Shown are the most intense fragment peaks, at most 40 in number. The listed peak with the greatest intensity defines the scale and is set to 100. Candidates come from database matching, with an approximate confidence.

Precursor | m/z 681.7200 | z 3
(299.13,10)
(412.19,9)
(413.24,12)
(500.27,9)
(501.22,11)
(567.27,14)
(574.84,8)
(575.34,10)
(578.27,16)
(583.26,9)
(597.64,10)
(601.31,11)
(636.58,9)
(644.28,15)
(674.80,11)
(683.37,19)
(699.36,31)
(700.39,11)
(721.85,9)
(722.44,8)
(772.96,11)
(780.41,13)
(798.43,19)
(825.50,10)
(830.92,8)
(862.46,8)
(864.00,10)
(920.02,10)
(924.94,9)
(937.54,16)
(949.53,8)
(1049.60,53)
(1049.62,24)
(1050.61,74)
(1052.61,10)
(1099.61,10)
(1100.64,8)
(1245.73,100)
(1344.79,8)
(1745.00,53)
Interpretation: [Carbamidomethyl]-LQSDVVVPVPQSHQVLIK [very low, 30%]; else other [medium, 70%]
Precursor neutral mass: 2042.138 Da
Peak identities: 413.24 is int DVVV; 501.22 is b4+; 574.84 is y10++; 575.34 is y10++ M+1; 578.27 is int PQSHQ; 583.26 is b5-NH3+; 699.36 is b6+; 722.44 is y13++; 780.41 is b7-H2O+; 798.43 is b7+; 864.00 is y16-H2O++; 1049.62 is y9+; 1245.73 is y11+; 1344.79 is y12+; 1745.00 is y16+

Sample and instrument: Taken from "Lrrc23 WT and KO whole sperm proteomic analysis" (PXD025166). The sample was obtained from Mus musculus. Sperm lysed in 6 M urea, methanol-chloroform precipitation, Rapigest, DTT reduction, iodoacetamide alkylation, in-solution trypsin digestion, C18 tip cleanup; nanoLC C18 18-min gradient on timsTOF Pro, positive mode. Experimental condition: material: sperm; genotype: wild type; extract: urea lysate, trypsin digest. Digest: trypsin. Acquired on timsTOF Pro.